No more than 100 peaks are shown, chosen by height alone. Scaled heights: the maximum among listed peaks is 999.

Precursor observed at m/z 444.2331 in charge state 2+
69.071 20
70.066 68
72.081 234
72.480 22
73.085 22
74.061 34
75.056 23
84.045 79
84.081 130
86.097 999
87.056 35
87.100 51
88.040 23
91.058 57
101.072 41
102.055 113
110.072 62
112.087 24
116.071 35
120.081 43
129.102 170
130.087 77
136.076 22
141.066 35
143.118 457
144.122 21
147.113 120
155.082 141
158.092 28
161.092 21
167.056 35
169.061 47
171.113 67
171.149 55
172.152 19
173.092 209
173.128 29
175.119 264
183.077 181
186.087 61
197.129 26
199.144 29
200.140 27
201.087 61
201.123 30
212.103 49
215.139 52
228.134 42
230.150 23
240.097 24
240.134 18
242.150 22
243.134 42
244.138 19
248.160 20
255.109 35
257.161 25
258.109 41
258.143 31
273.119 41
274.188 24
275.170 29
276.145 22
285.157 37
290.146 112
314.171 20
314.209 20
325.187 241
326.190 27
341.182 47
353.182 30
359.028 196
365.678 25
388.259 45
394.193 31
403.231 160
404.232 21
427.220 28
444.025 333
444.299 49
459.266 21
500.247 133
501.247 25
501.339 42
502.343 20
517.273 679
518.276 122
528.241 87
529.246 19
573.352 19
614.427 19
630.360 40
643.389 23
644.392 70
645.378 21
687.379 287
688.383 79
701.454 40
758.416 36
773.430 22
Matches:
  EAGINLDR (high)
Formula: C36H62N12O14 | Precursor mass error: +0.9 ppm | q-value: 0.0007 | From protein: Bifunctional ligase/repressor BirA (birA, P06709) | Taxon: Escherichia coli | Observed mass: 886.452 Da | Specificity: one end was not made by the enzyme
Identified fragments:
immonium L/I: 86.097
y4: 517.273
internal-GI-28: 143.118
y6: 687.379
y1: 175.119
a2: 173.092
b2-18: 183.077
y3: 403.231
y4-17: 500.247
y4 13C: 518.276
a1: 102.055
y2: 290.146
y6 13C: 688.383
immonium E-18: 84.045
internal-GI: 171.113
b2: 201.087
immonium L/I 13C: 87.100
internal-IN: 228.134
y2-17: 273.119
b3: 258.109
y5: 630.360
internal-GIN: 285.157
y7: 758.416
immonium N: 87.056
b4-18: 353.182
y1-17: 158.092
internal-IN-28: 200.140
y4-17 13C: 501.247
immonium R-17: 112.087
b3-18: 240.097
immonium D: 88.040
internal-AGI: 242.150
internal-GI-28 13C: 144.122
y3 13C: 404.232

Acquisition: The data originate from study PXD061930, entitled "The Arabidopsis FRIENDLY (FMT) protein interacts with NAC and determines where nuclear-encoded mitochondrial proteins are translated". The sample is from Arabidopsis thaliana. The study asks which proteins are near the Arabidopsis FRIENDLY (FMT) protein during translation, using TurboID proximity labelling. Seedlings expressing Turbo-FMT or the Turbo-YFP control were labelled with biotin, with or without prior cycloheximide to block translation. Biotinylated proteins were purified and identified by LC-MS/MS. Sample details: material: seedlings; time: 8 days growth, 6 h biotin labelling; medium: liquid medium; extract: streptavidin-purified biotinylated proteins, on-bead trypsin digest. Proteins were subjected to digestion with trypsin. The spectra were recorded on Q Exactive Plus.